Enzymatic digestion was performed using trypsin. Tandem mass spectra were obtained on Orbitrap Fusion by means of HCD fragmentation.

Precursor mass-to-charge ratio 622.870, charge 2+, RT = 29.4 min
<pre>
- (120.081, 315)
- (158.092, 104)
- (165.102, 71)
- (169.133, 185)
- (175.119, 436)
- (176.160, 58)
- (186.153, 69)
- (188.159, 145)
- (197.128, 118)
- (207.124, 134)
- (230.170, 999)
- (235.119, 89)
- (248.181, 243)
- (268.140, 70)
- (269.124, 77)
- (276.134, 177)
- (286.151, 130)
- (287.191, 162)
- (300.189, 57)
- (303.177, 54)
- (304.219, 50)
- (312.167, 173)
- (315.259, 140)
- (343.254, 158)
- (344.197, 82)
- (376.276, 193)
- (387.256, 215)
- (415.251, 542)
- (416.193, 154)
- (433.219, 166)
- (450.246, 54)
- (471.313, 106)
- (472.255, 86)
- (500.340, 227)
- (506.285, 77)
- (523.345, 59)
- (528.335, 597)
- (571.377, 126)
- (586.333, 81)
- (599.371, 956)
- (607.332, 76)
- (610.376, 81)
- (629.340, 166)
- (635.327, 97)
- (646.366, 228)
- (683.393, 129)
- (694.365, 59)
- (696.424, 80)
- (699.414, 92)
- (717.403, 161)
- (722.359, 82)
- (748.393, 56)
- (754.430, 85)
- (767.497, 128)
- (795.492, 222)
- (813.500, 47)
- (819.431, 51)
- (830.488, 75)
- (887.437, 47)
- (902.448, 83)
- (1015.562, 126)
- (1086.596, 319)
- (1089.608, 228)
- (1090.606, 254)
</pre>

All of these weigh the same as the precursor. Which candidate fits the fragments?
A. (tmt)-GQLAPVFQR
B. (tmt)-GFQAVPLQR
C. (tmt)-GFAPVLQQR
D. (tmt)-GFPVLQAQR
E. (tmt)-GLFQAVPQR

Answer: A

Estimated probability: 99%
Identified fragments:
120.081 imm(F)
158.092 y1-NH3
169.133 int. PV-CO
175.119 y1
197.128 int. PV
230.170 whole tag
276.134 int. FQ
286.151 y2-NH3
287.191 b1
303.177 y2
344.197 int. PVF
387.256 a2
415.251 b2
433.219 y3-NH3
450.246 y3
472.255 int. PVFQ
500.340 a3
528.335 b3
571.377 a4
599.371 b4
629.340 y5-NH3
646.366 y5
696.424 b5
717.403 y6
767.497 a6
795.492 b6
830.488 y7